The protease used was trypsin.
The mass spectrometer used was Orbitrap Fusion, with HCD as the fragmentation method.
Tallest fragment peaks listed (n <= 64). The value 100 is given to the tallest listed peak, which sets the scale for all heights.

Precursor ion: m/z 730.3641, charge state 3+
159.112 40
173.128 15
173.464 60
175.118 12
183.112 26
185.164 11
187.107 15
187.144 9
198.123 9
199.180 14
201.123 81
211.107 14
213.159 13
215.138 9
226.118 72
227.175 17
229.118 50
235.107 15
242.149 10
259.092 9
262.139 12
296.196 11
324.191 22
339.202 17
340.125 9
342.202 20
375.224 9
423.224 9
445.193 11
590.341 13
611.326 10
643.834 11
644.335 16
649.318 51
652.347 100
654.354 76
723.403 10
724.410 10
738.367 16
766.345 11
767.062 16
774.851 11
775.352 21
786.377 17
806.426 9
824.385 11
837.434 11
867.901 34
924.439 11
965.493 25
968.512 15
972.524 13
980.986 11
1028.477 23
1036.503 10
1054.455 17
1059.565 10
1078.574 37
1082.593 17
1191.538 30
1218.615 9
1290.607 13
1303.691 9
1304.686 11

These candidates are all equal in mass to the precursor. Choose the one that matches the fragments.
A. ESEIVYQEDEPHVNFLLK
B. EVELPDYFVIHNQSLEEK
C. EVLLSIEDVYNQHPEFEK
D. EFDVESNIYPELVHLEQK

The answer is EVLLSIEDVYNQHPEFEK, option C. Looking at matched b and y ions, we get 1 for A, 2 for B, 12 for C and 1 for D.

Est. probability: 0.99
Ion assignments:
- y3, 423.22
- y5, 649.32
- y6, 786.38
- y8, 1028.48
- y9, 1191.54
- y10, 1290.61
- y13(2+), 824.39
- y14(2+), 867.90
- y15(2+), 924.44
- y16(2+), 980.99
- b2, 229.12
- b3, 342.20
- b2-H2O, 211.11
- b3-H2O, 324.19
- a2, 201.12
- int(SIED), 445.19